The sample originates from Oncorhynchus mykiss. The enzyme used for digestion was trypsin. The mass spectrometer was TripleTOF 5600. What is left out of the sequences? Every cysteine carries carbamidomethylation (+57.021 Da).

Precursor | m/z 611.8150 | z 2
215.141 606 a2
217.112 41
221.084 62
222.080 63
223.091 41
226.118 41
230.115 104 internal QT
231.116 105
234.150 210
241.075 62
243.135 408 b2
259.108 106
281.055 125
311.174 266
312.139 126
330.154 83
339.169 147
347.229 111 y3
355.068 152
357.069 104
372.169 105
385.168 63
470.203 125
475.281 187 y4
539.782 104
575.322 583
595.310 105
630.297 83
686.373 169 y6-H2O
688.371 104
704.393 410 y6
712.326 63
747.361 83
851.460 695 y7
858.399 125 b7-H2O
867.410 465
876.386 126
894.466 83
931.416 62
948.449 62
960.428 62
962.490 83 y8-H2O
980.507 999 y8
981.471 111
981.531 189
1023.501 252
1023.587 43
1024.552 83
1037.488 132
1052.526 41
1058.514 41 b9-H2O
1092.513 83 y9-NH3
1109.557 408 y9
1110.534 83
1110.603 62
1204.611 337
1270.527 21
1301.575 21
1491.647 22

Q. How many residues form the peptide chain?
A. 10 amino acid residues.

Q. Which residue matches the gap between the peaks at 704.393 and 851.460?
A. The two peaks differ by 147.067; this matches phenylalanine (F), residue mass 147.068.

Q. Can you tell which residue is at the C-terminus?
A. That is lysine (K).

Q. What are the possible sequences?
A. IEEFQTQISK
Confidence in the match: 90%
Runners-up: none in contention

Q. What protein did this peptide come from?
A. Proteasome activator complex subunit 1 (PSME1, C1BGH6), residues 168 to 177.

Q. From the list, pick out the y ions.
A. y3, y4, y6, y7, y8 and y9.